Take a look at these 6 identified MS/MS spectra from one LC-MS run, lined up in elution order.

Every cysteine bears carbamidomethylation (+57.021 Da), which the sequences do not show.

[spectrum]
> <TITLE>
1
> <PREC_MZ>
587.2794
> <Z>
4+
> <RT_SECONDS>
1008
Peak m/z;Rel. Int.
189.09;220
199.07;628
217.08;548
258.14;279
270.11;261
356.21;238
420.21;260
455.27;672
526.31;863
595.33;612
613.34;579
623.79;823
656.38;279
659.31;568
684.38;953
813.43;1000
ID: RQAVASAESEAGPGGREDSAGSEK (good, 90%)
Bond coverage: 9 of 23 | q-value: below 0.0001 | Protein: Acetyl-coA carboxylase (BN1205_071180, V4YZX5)
Labelled peaks:
m/z 189.09: internal ES-CO
m/z 199.07: internal ES-H2O
m/z 217.08: internal ES
m/z 258.14: y2-H2O
m/z 356.21: b3
m/z 420.21: y4
m/z 455.27: b4
m/z 526.31: b5
m/z 595.33: b6-H2O
m/z 613.34: b6
m/z 623.79: y13^2
m/z 656.38: a7
m/z 659.31: y14^2
m/z 684.38: b7
m/z 813.43: b8

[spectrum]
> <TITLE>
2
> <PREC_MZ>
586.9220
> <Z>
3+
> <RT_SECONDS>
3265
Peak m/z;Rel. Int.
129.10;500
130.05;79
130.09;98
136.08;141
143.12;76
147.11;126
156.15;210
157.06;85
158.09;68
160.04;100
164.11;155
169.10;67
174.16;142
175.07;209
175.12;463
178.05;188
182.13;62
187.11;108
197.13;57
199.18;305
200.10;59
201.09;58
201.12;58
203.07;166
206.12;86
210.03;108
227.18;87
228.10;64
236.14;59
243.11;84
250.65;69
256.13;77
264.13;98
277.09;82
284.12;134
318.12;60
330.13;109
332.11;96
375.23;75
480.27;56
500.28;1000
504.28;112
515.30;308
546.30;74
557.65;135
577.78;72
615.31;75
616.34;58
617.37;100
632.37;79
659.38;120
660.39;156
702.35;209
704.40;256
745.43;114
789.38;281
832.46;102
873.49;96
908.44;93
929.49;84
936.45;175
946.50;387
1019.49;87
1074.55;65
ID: DSVSSAEM[+15.9949]FSSDPVER (good, 90%)
Bond coverage: 7 of 15 | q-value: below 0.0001
Labelled peaks:
m/z 158.09: y1-NH3
m/z 175.07: a2
m/z 175.12: y1
m/z 203.07: b2
m/z 250.65: y4^2
m/z 284.12: b3-H2O
m/z 500.28: y4
m/z 615.31: y5
m/z 702.35: y6
m/z 789.38: y7
m/z 936.45: y8
m/z 1019.49: y9-CH4SO

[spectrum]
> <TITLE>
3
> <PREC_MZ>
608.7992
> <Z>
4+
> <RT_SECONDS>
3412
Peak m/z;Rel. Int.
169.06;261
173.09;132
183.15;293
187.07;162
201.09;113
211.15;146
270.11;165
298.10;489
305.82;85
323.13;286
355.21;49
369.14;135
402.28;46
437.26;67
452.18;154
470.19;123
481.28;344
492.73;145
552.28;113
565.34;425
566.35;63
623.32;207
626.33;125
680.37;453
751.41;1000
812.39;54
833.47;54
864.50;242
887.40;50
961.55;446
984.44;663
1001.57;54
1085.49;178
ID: EGEATPTRVGDGEGDPLADYVRK (good, 90%)
Bond coverage: 7 of 22 | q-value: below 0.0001
Labelled peaks:
m/z 169.06: b2-H2O
m/z 173.09: internal AT
m/z 183.15: internal PL-CO
m/z 187.07: b2
m/z 201.09: internal EA
m/z 211.15: internal PL
m/z 270.11: internal GDP
m/z 298.10: b3-H2O
m/z 369.14: b4-H2O
m/z 402.28: y3
m/z 470.19: b5-H2O
m/z 481.28: y8^2
m/z 565.34: y4
m/z 623.32: y11-NH3^2
m/z 626.33: internal PTRVGD
m/z 680.37: y5
m/z 751.41: y6
m/z 864.50: y7
m/z 961.55: y8

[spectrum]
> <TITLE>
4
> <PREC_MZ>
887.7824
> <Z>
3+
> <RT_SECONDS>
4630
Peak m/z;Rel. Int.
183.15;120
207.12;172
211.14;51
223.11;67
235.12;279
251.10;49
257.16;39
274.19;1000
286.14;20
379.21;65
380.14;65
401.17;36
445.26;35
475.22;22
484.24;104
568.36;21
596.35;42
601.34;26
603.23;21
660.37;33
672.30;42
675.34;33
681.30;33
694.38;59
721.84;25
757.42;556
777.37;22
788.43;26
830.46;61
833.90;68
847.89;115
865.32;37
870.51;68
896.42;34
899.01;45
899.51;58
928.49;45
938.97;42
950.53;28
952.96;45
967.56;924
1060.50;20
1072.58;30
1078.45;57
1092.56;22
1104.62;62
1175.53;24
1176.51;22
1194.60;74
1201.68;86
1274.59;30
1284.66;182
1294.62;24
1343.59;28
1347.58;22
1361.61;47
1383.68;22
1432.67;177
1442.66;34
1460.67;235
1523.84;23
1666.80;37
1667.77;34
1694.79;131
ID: LGDDSDFDGRPVSVPHPLPSALDVR (firm, 99%)
Bond coverage: 14 of 24 | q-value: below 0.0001 | Protein: Acetyl-coA carboxylase (BN1205_071180, V4YZX5)
Labelled peaks:
m/z 183.15: internal PL-CO
m/z 207.12: internal PH-CO
m/z 211.14: internal PL
m/z 235.12: internal PH
m/z 257.16: y2-NH3
m/z 274.19: y2
m/z 286.14: b3
m/z 379.21: y7^2
m/z 401.17: b4
m/z 445.26: internal PHPL
m/z 484.24: internal PSALD
m/z 601.34: y11^2
m/z 603.23: b6
m/z 660.37: y6
m/z 672.30: b13-H2O^2
m/z 681.30: b13^2
m/z 694.38: y13^2
m/z 721.84: b14-H2O^2
m/z 757.42: y7
m/z 847.89: b16^2
m/z 865.32: b8
m/z 870.51: y8
m/z 896.42: b17^2
m/z 899.01: y17^2
m/z 899.51: y17^2 13C
m/z 950.53: y9-NH3
m/z 952.96: b18^2
m/z 967.56: y9
m/z 1078.45: b10
m/z 1104.62: y10
m/z 1194.60: b23^2
m/z 1201.68: y11
m/z 1274.59: b12
m/z 1343.59: b13-H2O
m/z 1361.61: b13
m/z 1432.67: a14
m/z 1442.66: b14-H2O
m/z 1460.67: b14
m/z 1666.80: a16
m/z 1694.79: b16

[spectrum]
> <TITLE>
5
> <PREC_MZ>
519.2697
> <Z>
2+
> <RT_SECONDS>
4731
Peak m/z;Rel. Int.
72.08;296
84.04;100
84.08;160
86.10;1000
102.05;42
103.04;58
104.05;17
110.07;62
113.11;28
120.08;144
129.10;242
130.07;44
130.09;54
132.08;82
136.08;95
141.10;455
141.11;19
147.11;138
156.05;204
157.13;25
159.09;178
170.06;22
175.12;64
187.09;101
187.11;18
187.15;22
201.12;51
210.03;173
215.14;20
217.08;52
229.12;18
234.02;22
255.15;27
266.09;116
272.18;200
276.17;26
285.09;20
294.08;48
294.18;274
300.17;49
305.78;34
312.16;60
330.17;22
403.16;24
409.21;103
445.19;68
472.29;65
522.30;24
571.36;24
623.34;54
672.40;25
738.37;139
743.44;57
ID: LWDTIDFK (firm, 99%)
Bond coverage: 6 of 7 | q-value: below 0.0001 | Protein: Eukaryotic translation initiation factor 3 subunit I (BN1205_083580, B9PTM0)
Labelled peaks:
m/z 84.08: imm K-NH3
m/z 86.10: imm L/I
m/z 120.08: imm F
m/z 129.10: y1-H2O
m/z 130.09: y1-NH3
m/z 147.11: y1
m/z 159.09: imm W
m/z 187.15: internal TI-CO
m/z 201.12: internal ID-CO
m/z 215.14: internal TI
m/z 217.08: internal DT
m/z 229.12: internal ID
m/z 272.18: a2
m/z 276.17: y2-H2O
m/z 294.18: y2
m/z 300.17: b2
m/z 312.16: internal DTI-H2O
m/z 330.17: internal DTI
m/z 403.16: internal WDT
m/z 409.21: y3
m/z 445.19: internal DTID
m/z 522.30: y4
m/z 623.34: y5
m/z 738.37: y6

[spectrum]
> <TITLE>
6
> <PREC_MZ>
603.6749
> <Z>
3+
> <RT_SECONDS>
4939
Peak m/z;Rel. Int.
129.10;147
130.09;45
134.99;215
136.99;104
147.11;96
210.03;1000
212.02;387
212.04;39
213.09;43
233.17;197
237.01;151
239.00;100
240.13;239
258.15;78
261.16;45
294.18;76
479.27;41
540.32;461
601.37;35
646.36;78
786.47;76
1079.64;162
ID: GSIFIPDPPRQPPLFK (good, 90%)
Bond coverage: 6 of 15 | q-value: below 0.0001 | Protein: fructose-bisphosphatase (BN1205_043910, B6KIC4)
Labelled peaks:
m/z 129.10: y1-H2O
m/z 130.09: y1-NH3
m/z 147.11: y1
m/z 240.13: b3-H2O
m/z 258.15: b3
m/z 294.18: y2
m/z 479.27: internal PPRQ
m/z 540.32: y9^2
m/z 601.37: y5
m/z 646.36: y11^2
m/z 1079.64: y9

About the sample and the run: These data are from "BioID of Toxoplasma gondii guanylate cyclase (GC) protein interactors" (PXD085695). Derived from Toxoplasma gondii RH. Tachyzoites grown in HFF with 160 µM biotin for 18 h, lysed in RIPA; streptavidin magnetic bead capture, stringent washes, on-bead trypsin digestion; nanoLC-MS/MS on CSH C18 (2 h gradient), Q Exactive HF. The sample: strain: RH; material: tachyzoites (purified from human foreskin fibroblasts); treatment: biotin 160 µM; time: 18 h; medium: D10 medium on human foreskin fibroblasts; extract: streptavidin pull-down of biotinylated proteins, on-bead trypsin digest. enzyme=trypsin.